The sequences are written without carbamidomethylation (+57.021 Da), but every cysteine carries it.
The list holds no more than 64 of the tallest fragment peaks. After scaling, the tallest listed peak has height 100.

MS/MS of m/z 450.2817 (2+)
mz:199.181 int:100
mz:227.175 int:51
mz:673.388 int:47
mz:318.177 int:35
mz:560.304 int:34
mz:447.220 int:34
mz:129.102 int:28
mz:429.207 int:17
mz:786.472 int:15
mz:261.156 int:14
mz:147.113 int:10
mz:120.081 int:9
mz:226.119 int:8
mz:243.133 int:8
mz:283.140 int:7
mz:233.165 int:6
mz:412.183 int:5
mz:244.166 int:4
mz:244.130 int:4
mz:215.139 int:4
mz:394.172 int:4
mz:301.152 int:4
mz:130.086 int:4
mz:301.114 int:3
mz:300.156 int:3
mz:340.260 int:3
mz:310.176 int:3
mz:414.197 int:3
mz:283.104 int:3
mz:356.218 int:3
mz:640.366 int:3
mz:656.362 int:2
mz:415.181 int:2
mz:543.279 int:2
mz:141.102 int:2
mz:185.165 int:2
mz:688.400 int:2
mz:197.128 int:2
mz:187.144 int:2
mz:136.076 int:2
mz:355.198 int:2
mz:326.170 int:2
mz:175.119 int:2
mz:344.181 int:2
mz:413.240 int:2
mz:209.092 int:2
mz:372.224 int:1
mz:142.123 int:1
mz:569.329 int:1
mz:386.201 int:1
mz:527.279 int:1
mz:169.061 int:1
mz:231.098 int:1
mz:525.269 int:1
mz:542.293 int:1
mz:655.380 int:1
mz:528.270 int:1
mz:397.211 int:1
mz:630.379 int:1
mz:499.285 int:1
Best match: ILIIEGNK, firm, 99%
Modified residues: none; Chemical formula: C41H74N10O12; Precursor error: +0.1 ppm; Share of listed intensity explained: 83%; Cleavages seen: 7 of 7; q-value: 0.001; Protein: Protein BCCIP homolog (LOC118270656, A0A2H1X1Z7); Location: 268-275; Species: Spodoptera frugiperda; Precursor neutral mass: 898.549 Da
Marked peaks: {"129.10": "y1-H2O", "130.09": "y1-NH3", "147.11": "y1", "199.18": "a2", "215.14": "internal IE-CO", "227.18": "b2", "243.13": "internal IE", "244.13": "y2-NH3", "261.16": "y2", "283.10": "internal EGN-H2O", "300.16": "internal IEG", "301.11": "internal EGN", "301.15": "y3-NH3", "318.18": "y3", "340.26": "b3", "356.22": "internal IIE", "413.24": "internal IIEG", "414.20": "internal IEGN", "429.21": "y4-H2O", "447.22": "y4", "542.29": "y5-H2O", "543.28": "y5-NH3", "560.30": "y5", "655.38": "y6-H2O", "656.36": "y6-NH3", "673.39": "y6", "786.47": "y7"}

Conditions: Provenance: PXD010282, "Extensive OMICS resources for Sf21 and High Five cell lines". Species in the dataset: Spodoptera frugiperda and Trichoplusia ni. Sample details: strain: Sf21; material: cells; extract: tryptic peptides, high pH reversed-phase prefractionated; method: MaxQuant Andromeda peak list, HCD FTMS. Proteins were proteolysed with trypsin. Fragment m/z values are singly charged equivalents where a charge could be assigned, and as recorded otherwise.